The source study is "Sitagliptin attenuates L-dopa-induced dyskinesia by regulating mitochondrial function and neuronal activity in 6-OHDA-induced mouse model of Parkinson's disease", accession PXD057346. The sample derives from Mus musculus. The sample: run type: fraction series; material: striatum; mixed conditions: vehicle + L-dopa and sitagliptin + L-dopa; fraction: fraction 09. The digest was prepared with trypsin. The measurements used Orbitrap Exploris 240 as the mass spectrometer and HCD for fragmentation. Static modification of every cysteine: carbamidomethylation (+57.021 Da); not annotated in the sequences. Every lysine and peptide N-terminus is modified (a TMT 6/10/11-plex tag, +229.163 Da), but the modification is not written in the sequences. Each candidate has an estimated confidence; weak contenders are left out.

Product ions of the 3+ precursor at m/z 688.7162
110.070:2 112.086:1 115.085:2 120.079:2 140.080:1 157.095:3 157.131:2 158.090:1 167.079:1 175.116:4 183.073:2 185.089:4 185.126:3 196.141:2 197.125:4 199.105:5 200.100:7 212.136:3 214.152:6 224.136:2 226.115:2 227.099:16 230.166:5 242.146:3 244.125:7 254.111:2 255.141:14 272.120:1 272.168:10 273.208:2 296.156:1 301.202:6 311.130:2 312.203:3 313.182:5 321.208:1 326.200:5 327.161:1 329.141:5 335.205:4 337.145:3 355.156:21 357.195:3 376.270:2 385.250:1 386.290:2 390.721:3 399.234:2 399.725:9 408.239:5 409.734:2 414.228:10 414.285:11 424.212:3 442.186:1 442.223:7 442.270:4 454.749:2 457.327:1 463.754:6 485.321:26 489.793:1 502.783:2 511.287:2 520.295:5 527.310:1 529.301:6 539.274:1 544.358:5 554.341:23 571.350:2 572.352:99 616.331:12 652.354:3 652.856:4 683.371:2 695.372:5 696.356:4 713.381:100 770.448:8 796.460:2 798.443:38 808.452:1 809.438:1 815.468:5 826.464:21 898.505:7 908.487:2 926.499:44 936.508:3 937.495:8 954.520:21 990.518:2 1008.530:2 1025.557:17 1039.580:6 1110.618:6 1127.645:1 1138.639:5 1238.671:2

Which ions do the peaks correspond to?
112.086 is R-NH3 immonium; 157.095 is SP-CO internal; 157.131 is LA-CO internal; 158.090 is y1-NH3; 167.079 is SP-H2O internal; 175.116 is y1; 185.089 is SP internal; 185.126 is LA internal; 199.105 is PE-CO internal; 200.100 is AQ internal; 214.152 is QL-CO internal; 227.099 is PE internal; 230.166 is cleaved tag; 242.146 is QL internal; 254.111 is PSS-H2O internal; 255.141 is y2-NH3; 272.120 is PSS internal; 272.168 is y2; 273.208 is a1; 301.202 is b1; 313.182 is QLA internal; 329.141 is PSSG internal; 337.145 is PEQ-H2O internal; 355.156 is PEQ internal; 357.195 is y7++; 385.250 is y3; 386.290 is a2; 414.285 is b2; 442.186 is SPEQ internal; 442.223 is EQLA internal; 442.270 is y4; 457.327 is a3; 485.321 is b3; 511.287 is y5-H2O; 529.301 is y5; 539.274 is PEQLA internal; 544.358 is a4; 554.341 is b4-H2O; 572.352 is b4; 616.331 is y6; 695.372 is y7-H2O; 696.356 is y7-NH3; 713.381 is y7; 770.448 is a6; 798.443 is b6; 808.452 is y8-H2O; 809.438 is y8-NH3; 826.464 is y8; 898.505 is a7; 908.487 is b7-H2O; 926.499 is b7; 936.508 is y9-H2O; 937.495 is y9-NH3; 954.520 is y9; 1008.530 is y10-NH3; 1025.557 is y10; 1039.580 is b8; 1110.618 is b9; 1138.639 is y11; 1238.671 is b10

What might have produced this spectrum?
ALASPEQLAQLPSSGLPR
ID confidence: 0.99

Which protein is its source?
TSC22 domain family protein 4 (Tsc22d4, Q9EQN3), residues 359 to 376.